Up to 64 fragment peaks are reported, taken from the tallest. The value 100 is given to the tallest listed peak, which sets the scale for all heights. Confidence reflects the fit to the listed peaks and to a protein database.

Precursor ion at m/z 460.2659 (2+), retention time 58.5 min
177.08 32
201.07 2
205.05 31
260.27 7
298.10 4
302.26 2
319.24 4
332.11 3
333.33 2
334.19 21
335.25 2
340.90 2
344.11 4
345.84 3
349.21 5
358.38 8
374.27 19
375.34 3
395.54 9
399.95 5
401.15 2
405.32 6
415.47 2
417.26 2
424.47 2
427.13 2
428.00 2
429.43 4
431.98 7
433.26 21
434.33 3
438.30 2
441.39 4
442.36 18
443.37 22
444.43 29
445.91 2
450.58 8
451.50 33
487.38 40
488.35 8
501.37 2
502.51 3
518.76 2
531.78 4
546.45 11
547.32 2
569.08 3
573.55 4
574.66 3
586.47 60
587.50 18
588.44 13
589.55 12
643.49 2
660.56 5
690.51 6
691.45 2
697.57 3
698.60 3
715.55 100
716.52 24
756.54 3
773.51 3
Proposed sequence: GFEVLNLK, very strong, 99%
Modified residues: none | Theoretical neutral mass: 918.5175 Da | Mass error: -0.2 ppm | Bonds covered: 6 of 7 | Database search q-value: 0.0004 | From protein: Protein DltD (dltD, A0A9P3YS50) | Neutral mass: 918.517 Da | Residues the ladder does not order: G1-F2
Marked peaks: 177.08 is a2 | 205.05 is b2 | 260.27 is y2 | 334.19 is b3 | 358.38 is y6++ | 374.27 is y3 | 375.34 is y3 iso1 | 433.26 is b4 | 434.33 is b4 iso1 | 451.50 is p-H2O++ | 487.38 is y4 | 488.35 is y4 iso1 | 546.45 is b5 | 547.32 is b5 iso1 | 586.47 is y5 | 587.50 is y5 iso1 | 697.57 is y6-H2O | 715.55 is y6 | 716.52 is y6 iso1 | 756.54 is b7-NH3 | 773.51 is b7

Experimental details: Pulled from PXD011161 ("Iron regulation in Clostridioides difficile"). The origin of the sample is Clostridioides difficile 050-P50-2011. Experimental condition: material: cells (cytoplasmic proteome); genotype: wild type; treatment: high iron; dose: 15 µM iron; time: exponential growth phase; medium: Clostridium difficile minimal medium (CDMM). The peptides result from digestion with trypsin. Spectra from LTQ Orbitrap Elite, fragmentation method CID. Fragment tolerance: 0.5 m/z.